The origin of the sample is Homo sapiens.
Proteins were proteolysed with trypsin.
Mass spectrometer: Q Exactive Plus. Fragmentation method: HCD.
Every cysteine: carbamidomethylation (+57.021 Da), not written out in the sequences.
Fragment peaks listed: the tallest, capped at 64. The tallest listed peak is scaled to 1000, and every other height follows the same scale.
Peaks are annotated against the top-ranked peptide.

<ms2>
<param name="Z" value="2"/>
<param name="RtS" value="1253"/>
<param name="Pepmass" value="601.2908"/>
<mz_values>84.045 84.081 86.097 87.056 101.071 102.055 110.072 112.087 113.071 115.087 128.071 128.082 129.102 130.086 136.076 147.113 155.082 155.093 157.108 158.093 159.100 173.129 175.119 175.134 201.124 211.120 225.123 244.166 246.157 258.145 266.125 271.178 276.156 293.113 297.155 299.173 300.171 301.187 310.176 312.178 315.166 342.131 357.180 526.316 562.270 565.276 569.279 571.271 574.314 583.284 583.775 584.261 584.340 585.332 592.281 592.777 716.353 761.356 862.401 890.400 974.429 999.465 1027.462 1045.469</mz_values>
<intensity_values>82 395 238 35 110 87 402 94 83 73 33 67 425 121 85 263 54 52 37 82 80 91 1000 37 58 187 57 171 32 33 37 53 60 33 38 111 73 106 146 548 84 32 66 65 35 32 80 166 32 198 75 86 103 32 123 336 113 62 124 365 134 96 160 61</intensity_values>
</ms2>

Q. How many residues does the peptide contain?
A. Number of residues: 9.

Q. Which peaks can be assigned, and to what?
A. 175.119: y1 | 312.178: y2 | 110.072: imm H | 890.400: b7 | 592.777: p-NH3++ | 211.120: b2-NH3 | 1027.462: b8 | 974.429: y7 | 862.401: a7 | 592.281: p-H2O++ | 716.353: y5 | 101.071: imm Q | 999.465: a8 | 112.087: imm R-NH3 | 102.055: imm E | 84.045: imm E-H2O | 158.093: y1-NH3 | 569.279: y4 | 761.356: b6 | 157.108: y1-H2O

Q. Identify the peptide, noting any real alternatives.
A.
1. AREEFQEHR (99%)

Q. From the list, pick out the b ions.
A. b6, b7 and b8.

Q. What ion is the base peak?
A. The peak at m/z 175.119 is assigned to y1, which represents the last residue (R), charge 1+.

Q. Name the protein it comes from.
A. tRNA (adenine(58)-N(1))-methyltransferase catalytic subunit TRMT61A (TRMT61A, Q96FX7), residues 144 to 152.

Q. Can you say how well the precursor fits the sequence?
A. Calculation gives m/z 601.2891, hence an error of +2.9 ppm.